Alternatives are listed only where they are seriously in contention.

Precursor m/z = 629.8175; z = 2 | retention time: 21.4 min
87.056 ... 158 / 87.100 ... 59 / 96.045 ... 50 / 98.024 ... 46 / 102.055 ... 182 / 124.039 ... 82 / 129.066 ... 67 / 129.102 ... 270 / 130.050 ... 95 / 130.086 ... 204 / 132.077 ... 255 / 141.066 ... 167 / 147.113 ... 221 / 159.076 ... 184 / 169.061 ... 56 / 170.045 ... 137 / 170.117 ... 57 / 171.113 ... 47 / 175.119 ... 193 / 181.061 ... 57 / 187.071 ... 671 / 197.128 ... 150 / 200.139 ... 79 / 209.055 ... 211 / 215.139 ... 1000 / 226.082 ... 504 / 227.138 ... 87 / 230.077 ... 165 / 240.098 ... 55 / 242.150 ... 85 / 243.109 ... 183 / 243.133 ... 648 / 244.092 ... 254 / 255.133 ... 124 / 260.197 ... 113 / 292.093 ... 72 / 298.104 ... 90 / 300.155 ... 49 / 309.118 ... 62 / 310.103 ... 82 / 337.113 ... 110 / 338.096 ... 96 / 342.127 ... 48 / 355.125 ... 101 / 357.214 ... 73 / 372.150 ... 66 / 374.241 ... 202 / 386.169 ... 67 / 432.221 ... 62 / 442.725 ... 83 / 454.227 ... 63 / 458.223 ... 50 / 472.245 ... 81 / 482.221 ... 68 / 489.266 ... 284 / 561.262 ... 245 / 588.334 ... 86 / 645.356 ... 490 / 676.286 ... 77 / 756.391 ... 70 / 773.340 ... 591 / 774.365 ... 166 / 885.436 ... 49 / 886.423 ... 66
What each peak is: 147.113: y1; 260.197: y2; 374.241: y3; 489.266: y4; 588.334: y5; 645.356: y6; 243.133: b2; 129.102: y1-H2O; 130.086: y1-NH3; 357.214: y3-NH3; 472.245: y4-NH3; 756.391: y7-H2O; 885.436: y8-NH3; 442.725: y8-H2O 2+; 215.139: a2; 372.150: int ENQ; 386.169: int GVDN; 87.056: N immonium; 102.055: E immonium
Candidates, best first:
- IENQEGVDNIK (0.99)
Chemical formula: C52H87N15O21; Precursor error: +0.3 ppm; Explained intensity: 41%; Backbone bonds with an ion: 7 of 10; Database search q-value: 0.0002; Species: Priestia megaterium; Precursor neutral mass: 1257.620 Da
Another precursor seems to contribute: GEGELPDEQER [z=2] - 175.119: y1; 187.071: b2; 244.092: b3; 432.221: y3; 561.262: y4; 676.286: y5; 773.340: y6; 886.423: y7

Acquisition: The sample is from Priestia megaterium NBRC 15308 = ATCC 14581. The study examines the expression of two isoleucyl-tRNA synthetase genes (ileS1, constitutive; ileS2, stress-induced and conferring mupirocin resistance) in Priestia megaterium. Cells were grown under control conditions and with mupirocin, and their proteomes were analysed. Experimental condition: strain: NBRC 15308 (ATCC 14581). Protease used: trypsin. The instrument used was Q Exactive.